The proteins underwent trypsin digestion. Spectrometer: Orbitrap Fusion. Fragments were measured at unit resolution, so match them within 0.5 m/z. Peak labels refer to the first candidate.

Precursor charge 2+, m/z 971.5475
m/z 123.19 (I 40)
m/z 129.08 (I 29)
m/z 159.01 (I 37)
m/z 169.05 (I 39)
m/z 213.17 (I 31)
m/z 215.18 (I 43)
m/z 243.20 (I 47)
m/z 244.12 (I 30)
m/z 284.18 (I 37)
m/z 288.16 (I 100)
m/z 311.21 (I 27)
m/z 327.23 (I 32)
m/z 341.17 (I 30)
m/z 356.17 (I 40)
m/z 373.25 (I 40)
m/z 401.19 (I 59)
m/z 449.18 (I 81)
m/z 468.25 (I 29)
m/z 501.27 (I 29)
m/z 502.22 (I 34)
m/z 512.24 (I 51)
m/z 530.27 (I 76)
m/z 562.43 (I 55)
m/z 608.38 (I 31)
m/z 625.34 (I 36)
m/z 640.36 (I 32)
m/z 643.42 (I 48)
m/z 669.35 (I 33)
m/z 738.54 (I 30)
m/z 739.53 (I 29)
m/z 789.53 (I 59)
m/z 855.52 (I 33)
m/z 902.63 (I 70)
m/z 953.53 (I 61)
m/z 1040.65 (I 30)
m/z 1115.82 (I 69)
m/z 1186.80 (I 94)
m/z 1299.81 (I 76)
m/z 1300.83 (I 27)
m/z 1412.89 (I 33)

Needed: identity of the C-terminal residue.
The residue is lysine (K).

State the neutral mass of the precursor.
That works out to 1941.080 Da: (m/z − 1.00728) × 2.

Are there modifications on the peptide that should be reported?
Modifications to report: none.

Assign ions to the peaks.
129.08 y1-H2O, 159.01 b2, 288.16 b3, 373.25 a4, 401.19 b4, 449.18 y4, 501.27 y9(2+), 512.24 b5-H2O, 530.27 b5, 562.43 y5, 625.34 b6-H2O, 643.42 b6, 738.54 b7-H2O, 789.53 y7, 902.63 y8, 1040.65 b10, 1115.82 y10, 1186.80 y11, 1299.81 y12, 1300.83 y12 13C, 1412.89 y13

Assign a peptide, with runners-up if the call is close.
TGEIEILANVLNILNTSK
Chance of being right: 99%
Competing matches: -